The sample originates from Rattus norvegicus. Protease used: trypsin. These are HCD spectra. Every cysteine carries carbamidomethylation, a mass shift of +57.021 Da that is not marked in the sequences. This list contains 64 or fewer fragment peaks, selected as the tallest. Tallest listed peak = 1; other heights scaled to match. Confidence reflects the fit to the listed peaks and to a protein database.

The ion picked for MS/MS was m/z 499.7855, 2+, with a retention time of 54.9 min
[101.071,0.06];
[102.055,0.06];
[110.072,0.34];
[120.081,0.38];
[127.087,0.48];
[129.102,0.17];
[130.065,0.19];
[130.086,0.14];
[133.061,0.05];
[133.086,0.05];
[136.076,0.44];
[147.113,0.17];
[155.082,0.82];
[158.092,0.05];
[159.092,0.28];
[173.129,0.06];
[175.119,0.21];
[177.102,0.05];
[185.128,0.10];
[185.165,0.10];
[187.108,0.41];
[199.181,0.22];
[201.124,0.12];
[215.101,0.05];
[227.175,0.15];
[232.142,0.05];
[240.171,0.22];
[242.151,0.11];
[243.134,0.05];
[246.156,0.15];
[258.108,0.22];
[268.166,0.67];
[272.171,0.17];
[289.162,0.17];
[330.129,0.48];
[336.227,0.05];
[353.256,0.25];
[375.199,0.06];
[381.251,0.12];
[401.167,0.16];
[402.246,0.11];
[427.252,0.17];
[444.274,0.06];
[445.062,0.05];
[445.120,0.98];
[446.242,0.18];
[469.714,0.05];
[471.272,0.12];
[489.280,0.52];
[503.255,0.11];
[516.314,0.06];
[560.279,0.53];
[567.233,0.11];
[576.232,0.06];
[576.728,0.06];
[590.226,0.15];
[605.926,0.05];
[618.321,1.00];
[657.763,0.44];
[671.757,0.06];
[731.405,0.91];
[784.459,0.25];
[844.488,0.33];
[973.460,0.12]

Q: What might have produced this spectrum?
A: GPLLESLGGR [99%]

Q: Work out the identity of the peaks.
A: [(102.06, "immonium E"), (127.09, "a2"), (155.08, "b2"), (158.09, "y1-NH3"), (175.12, "y1"), (232.14, "y2"), (240.17, "a3"), (268.17, "b3"), (289.16, "y3"), (353.26, "a4"), (381.25, "b4"), (402.25, "y4"), (471.27, "y9²⁺"), (489.28, "y5"), (618.32, "y6"), (731.41, "y7"), (844.49, "y8")]

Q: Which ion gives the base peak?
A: The ion y6 gives the peak at m/z 618.321; it corresponds to the last 6 residues (ESLGGR), charge 1+.